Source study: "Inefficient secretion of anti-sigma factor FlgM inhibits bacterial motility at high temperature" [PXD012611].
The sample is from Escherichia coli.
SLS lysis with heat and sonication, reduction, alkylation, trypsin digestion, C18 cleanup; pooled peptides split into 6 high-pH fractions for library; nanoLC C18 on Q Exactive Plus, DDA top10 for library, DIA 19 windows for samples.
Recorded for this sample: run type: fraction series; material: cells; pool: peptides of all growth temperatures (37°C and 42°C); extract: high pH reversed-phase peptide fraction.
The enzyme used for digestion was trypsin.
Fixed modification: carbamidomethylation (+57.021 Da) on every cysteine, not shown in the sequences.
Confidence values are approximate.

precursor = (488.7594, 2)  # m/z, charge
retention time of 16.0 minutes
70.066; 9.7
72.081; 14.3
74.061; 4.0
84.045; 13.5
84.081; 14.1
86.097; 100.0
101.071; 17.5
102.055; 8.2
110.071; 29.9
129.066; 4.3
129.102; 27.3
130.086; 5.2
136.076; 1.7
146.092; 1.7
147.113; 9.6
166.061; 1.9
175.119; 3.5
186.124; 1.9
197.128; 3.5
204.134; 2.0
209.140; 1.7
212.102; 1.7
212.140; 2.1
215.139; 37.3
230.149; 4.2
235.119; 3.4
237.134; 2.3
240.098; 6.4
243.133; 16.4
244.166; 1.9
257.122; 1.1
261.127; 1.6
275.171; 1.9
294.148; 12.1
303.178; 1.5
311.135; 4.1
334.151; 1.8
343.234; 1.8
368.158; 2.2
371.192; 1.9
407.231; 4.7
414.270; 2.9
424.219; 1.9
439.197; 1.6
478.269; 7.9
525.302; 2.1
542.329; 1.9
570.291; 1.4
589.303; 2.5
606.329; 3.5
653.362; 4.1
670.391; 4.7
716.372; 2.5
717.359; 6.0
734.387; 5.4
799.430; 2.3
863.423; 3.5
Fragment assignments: {"imm. E-18": 84.045, "imm. K-17": 84.081, "imm. L/I": 86.097, "imm. Q": 101.071, "imm. E": 102.055, "y1-18": 129.102, "y1-17": 130.086, "y1": 147.113, "a2": 215.139, "y2-64": 230.149, "b2": 243.133, "int(QQ)": 257.122, "int(LM(ox))": 261.127, "y2": 294.148, "y3-64": 343.234, "b3": 371.192, "y3": 407.231, "y4-64": 414.270, "y4": 478.269, "y5-64": 542.329, "b5": 570.291, "y5-17": 589.303, "y5": 606.329, "y6-64": 670.391, "y6-17": 717.359, "y6": 734.387, "y7-64": 799.430, "y7": 863.423}
Putative peptide: LEQQALM(ox)K [almost certain, 99%]
Modified residues: oxidation on M7
Formula: C41H73N11O14S
Error: -1.7 ppm
Share of listed intensity explained: 72%
Backbone bonds with an ion: 7 of 7
Residues the ladder does not order: none